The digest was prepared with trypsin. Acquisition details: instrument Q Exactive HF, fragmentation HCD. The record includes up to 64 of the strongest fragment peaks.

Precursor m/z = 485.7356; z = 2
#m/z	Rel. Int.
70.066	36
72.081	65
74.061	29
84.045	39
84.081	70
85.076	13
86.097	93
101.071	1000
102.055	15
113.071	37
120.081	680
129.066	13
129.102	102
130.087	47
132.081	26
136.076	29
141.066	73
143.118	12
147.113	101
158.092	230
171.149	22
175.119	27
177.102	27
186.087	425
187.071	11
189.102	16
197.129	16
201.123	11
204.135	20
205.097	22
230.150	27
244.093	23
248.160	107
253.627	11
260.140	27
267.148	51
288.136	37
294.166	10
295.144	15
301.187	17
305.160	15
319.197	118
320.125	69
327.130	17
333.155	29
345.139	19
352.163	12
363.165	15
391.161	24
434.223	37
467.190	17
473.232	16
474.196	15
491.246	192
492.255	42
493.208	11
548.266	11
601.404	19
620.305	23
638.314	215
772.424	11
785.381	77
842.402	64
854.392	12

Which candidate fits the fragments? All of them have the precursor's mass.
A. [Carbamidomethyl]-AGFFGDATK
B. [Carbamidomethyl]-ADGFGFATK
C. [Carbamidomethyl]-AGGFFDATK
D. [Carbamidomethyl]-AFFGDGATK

A

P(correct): 0.90
Ion assignments: 74.061 [T immonium] | 84.081 [K-NH3 immonium] | 101.071 [a1] | 120.081 [F immonium] | 129.066 [b1] | 129.102 [y1-H2O] | 130.087 [y1-NH3] | 147.113 [y1] | 158.092 [a2] | 177.102 [int. GF-CO] | 186.087 [b2] | 187.071 [int. DA] | 205.097 [int. GF] | 230.150 [y2-H2O] | 244.093 [int. GDA] | 248.160 [y2] | 267.148 [int. FF-CO] | 295.144 [int. FF] | 301.187 [y3-H2O] | 305.160 [a3] | 319.197 [y3] | 320.125 [int. FGD] | 333.155 [b3] | 345.139 [int. GDAT] | 352.163 [int. GFF] | 391.161 [int. FGDA] | 434.223 [y4] | 467.190 [int. FFGD] | 473.232 [y5-H2O] | 491.246 [y5] | 620.305 [y6-H2O] | 638.314 [y6] | 785.381 [y7] | 842.402 [y8]